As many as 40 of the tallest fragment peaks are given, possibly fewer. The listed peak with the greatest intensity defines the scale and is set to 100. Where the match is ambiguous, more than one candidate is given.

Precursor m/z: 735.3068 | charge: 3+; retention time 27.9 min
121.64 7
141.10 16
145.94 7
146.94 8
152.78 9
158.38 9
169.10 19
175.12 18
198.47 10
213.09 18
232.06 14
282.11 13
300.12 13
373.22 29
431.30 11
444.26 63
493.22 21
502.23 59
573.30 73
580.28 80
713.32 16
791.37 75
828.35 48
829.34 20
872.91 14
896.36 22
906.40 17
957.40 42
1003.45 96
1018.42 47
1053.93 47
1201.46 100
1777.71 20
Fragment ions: 175.12 (y1) | 373.22 (y3) | 444.26 (y4) | 573.30 (y5) | 791.37 (y7) | 906.40 (y8) | 1003.45 (y9) | 502.23 (y9++) | 713.32 (b7) | 828.35 (b8) | 957.40 (b9) | 1201.46 (b11) | 493.22 (y9-H2O++) | 141.10 (int PA-CO) | 169.10 (int PA) | 213.09 (int DP) | 282.11 (int PDS-H2O) | 300.12 (int PDS)
Match: RPAEDGSDEEDPDSMEAPTR (99%)
Elemental formula: C86H134N26O40S
Error: +0.7 ppm
Explained intensity: 69%
Bonds covered: 10 of 19
Protein's organism: Homo sapiens
Observed mass: 2202.899 Da
Order taken from the database: R1-S7, E10-D11, S14-M15, P18-T19

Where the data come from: The sample material stems from Homo sapiens. How were the ions fragmented? By HCD.